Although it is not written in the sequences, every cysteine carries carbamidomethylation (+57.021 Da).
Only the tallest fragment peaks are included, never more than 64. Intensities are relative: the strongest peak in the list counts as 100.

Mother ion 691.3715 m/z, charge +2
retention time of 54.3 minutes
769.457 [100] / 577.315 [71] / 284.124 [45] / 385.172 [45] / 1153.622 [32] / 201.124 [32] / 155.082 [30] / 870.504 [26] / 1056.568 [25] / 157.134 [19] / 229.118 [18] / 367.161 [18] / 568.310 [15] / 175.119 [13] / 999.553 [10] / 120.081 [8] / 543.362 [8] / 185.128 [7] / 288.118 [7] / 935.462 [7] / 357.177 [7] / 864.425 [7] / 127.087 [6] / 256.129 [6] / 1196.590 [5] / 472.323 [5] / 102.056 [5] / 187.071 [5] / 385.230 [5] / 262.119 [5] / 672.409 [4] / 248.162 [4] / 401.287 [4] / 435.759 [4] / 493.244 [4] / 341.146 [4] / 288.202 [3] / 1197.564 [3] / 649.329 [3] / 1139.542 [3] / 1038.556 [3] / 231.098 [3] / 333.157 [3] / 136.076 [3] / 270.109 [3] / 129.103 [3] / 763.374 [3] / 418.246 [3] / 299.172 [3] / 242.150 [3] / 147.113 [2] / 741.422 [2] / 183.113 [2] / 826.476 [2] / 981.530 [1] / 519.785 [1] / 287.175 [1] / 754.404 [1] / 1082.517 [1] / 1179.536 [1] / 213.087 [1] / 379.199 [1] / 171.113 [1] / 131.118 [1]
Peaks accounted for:
102.056 immonium E
127.087 internal PG-CO
155.082 internal PG
157.134 internal AL-CO
175.119 y1
185.128 internal AL
187.071 internal GE
201.124 a2
213.087 internal ET-H2O
229.118 b2
231.098 internal ET
270.109 internal GET-H2O
284.124 internal EPG
288.118 internal GET
288.202 y2
385.172 internal PGET
385.230 y7²⁺
401.287 y3
435.759 y8²⁺
472.323 y4
519.785 y10-H2O²⁺
543.362 y5
568.310 y11-H2O²⁺
577.315 y11²⁺
672.409 y6
769.457 y7
870.504 y8
981.530 y9-H2O
999.553 y9
1038.556 y10-H2O
1056.568 y10
1153.622 y11
Sequence: VEPGETPEAALIR
Estimated probability: 99%
Lower-ranked matches: none
Modifications: none | Molecular formula: C60H100N16O21 | Calculated mass: 1380.7249 Da | Mass error: +2.6 ppm | Share of listed intensity explained: 82% | Backbone bonds with an ion: 11 of 12 | Protein match: 8-oxo-dGTP diphosphatase (Pden_2596, A1B589) | Location: 40-52 | Taxon: Paracoccus denitrificans | Precursor neutral mass: 1380.728 Da | Stretches of unproven order: V1-E2

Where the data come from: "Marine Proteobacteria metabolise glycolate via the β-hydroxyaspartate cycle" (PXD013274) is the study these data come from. The biological source of the sample is Paracoccus denitrificans PD1222. Sample conditions: strain: PD1222; material: cells; time: mid-exponential phase; extract: SDS lysate, tryptic peptides (SP3). Proteins were subjected to digestion with trypsin. Instrument used: Q Exactive.